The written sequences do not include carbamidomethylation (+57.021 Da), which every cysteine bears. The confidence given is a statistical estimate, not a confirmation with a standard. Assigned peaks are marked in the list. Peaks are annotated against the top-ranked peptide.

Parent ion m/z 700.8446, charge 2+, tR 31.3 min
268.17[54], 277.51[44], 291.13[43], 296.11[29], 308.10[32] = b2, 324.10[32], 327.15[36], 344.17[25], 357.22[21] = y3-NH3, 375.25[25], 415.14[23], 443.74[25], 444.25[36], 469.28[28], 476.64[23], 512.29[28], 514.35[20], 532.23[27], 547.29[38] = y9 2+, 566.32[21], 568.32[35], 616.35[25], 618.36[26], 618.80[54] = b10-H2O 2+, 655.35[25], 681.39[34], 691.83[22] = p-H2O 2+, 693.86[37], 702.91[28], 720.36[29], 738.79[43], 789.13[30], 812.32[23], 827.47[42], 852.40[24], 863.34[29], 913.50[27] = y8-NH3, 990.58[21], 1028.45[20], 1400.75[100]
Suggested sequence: FCYADKELLNK
Conf.: 0.60
Observed mass: 1399.675 Da

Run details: Peptides were produced with trypsin as the protease. The instrument in this experiment was timsTOF Pro.